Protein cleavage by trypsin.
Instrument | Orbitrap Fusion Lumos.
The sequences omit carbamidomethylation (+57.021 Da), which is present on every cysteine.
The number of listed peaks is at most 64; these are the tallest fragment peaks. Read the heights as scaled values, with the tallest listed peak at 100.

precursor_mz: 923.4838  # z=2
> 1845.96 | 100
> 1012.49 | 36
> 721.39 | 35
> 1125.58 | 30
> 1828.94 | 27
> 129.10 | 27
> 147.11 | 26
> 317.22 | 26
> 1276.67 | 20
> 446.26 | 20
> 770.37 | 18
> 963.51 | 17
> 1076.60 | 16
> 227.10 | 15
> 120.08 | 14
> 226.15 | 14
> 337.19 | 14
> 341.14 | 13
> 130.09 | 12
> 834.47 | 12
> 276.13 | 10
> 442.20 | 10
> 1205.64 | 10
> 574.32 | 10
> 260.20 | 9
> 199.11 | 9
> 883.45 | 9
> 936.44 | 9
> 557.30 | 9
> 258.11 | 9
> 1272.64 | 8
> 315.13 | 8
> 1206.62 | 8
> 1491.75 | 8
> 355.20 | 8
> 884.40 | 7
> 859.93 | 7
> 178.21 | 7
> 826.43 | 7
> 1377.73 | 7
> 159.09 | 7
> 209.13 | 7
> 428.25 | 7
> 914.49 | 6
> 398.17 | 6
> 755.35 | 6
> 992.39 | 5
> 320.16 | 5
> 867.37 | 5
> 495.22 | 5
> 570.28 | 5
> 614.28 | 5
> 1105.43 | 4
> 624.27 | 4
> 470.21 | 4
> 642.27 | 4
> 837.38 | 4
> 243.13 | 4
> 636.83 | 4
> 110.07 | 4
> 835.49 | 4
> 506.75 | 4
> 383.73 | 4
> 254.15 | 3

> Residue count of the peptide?
The peptide is 16 residues long.

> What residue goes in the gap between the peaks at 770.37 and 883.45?
Gap: 113.08 | Match: leucine or isoleucine (L/I) | Residue mass: 113.08

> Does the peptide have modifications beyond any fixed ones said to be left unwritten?
Modifications to report: none.

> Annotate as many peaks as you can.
{"1845.96": "precursor", "1012.49": "b9", "721.39": "y6", "1125.58": "b10", "129.10": "y1-H2O", "147.11": "y1", "317.22": "y3", "1276.67": "y11", "446.26": "y4", "770.37": "b7", "963.51": "y8", "1076.60": "y9", "227.10": "internal PE", "120.08": "imm(F)", "226.15": "b2", "337.19": "b3-H2O", "341.14": "internal PEN", "130.09": "y1-NH3", "834.47": "y7", "276.13": "internal FQ", "442.20": "internal PENT", "1205.64": "y10", "574.32": "y5", "260.20": "y2", "199.11": "internal PE-CO", "883.45": "b8", "557.30": "y5-NH3", "258.11": "internal QE", "1272.64": "b11", "315.13": "internal QEG", "1491.75": "y13", "355.20": "b3", "1377.73": "y12", "209.13": "b2-NH3", "428.25": "y4-H2O", "914.49": "precursor-H2O(2+)", "570.28": "b5", "642.27": "internal PENTAE", "243.13": "internal EL", "636.83": "b11(2+)", "506.75": "b9(2+)"}

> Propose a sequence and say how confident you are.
{"KPENTAELEIFQEGIK": 0.99}

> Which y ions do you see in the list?
y1, y2, y3, y4, y5, y6, y7, y8, y9, y10, y11, y12 and y13.

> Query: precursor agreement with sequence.
A theoretical m/z of 923.4833 puts the error at +0.6 ppm.

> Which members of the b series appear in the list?
b2, b3, b5, b7, b8, b9, b10 and b11.

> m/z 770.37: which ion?
The identity of the m/z 770.37 peak is b7: the first 7 residues (KPENTAE), charge 1+.